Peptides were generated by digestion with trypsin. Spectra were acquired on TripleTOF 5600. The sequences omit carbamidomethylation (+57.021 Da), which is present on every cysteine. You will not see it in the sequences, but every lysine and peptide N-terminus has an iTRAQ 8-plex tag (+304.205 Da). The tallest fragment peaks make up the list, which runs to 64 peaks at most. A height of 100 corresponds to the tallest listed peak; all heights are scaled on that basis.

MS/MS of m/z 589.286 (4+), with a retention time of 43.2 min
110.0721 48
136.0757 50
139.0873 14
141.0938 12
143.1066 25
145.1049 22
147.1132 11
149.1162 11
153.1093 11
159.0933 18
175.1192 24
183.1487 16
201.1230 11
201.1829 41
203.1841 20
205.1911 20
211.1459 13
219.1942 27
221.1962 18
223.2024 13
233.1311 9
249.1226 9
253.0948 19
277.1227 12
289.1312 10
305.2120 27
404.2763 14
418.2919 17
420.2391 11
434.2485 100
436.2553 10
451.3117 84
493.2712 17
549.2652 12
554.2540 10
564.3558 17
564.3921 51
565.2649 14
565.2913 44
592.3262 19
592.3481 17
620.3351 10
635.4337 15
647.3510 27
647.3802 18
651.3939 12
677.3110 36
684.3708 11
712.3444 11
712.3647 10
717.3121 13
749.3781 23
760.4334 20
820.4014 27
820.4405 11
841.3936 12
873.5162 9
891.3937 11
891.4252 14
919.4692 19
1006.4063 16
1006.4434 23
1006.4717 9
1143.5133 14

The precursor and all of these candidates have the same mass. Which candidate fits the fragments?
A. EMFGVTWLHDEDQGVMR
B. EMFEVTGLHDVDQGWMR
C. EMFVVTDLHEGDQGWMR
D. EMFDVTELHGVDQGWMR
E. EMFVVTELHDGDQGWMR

EMFEVTGLHDVDQGWMR, option B.

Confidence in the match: 90%
Assignments: imm(H) at 110.0721, imm(W) at 159.0933, y1 at 175.1192, y2-NH3 at 289.1312, whole tag at 305.2120, b1 at 434.2485, y4 at 549.2652, b2 at 565.2913, y5 at 677.3110, a3 at 684.3708, b3 at 712.3647, b4 at 841.3936, y7 at 891.4252, y8 at 1006.4434, y9 at 1143.5133